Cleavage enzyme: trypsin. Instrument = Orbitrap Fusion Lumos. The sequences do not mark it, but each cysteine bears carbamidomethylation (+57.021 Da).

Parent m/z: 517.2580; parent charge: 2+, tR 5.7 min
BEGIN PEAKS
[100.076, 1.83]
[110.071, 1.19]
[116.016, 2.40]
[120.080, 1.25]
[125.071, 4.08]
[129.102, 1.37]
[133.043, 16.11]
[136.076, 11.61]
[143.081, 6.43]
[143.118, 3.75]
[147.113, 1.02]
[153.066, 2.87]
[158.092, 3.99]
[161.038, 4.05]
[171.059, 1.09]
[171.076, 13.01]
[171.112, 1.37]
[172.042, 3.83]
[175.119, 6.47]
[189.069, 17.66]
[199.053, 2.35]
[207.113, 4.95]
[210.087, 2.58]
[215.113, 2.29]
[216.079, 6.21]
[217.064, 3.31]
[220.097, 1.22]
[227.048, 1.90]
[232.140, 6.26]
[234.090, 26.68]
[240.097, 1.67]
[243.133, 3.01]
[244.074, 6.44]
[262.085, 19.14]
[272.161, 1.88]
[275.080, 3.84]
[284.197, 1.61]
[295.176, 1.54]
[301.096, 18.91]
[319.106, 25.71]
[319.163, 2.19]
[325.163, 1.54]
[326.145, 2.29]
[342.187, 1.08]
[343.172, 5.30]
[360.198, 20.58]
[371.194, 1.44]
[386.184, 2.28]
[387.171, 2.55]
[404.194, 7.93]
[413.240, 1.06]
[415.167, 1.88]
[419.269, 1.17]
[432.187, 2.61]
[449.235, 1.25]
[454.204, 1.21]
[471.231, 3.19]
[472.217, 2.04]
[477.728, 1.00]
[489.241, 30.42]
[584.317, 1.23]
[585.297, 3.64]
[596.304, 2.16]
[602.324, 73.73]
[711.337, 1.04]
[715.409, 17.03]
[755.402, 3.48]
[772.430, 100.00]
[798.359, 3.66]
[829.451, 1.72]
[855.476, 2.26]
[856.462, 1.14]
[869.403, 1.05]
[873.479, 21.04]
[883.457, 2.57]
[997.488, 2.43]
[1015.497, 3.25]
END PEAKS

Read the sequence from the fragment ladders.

Given a precursor m/z of 517.2580 and a charge of 2+, the neutral mass equals 1032.501 Da.

y ladder (C-terminus first), start = water + proton (19.018):
y1 175.119: +156.101 = R
y2 232.140: +57.021 = G
y3 360.198: +128.058 = Q
y4 489.241: +129.043 = E
y5 602.324: +113.083 = L/I
y6 715.409: +113.085 = L/I
y7 772.430: +57.021 = G
y8 873.479: +101.049 = T
Delta (MH+ - last y): 160.03 = C(+57.02)

b series from the N-terminal end, starting value H+ (1.007):
b2 262.085: +261.078 = a mass that would fit C(+57.02) + T, or M(+15.99) + N
b3 319.106: +57.021 = G
b4 432.187: +113.081 = L/I

This spectrum was matched to CTGILEQGR, which has a computed mass of 1032.502 Da. The ladders do not distinguish L from I.

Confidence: confident, 99%
Identified fragments:
a1 133.043
internal GI-CO 143.118
y1-NH3 158.092
internal GI 171.112
y1 175.119
y2-NH3 215.113
y2 232.140
a2 234.090
internal LE 243.133
b2-H2O 244.074
b2 262.085
internal TGI 272.161
internal GIL 284.197
b3-H2O 301.096
b3 319.106
y3-H2O 342.187
y3-NH3 343.172
y3 360.198
internal LEQ 371.194
a4 404.194
internal GILE 413.240
b4 432.187
y4-H2O 471.231
y4-NH3 472.217
y4 489.241
y5-H2O 584.317
y5-NH3 585.297
y5 602.324
y6 715.409
y7-NH3 755.402
y7 772.430
y8 873.479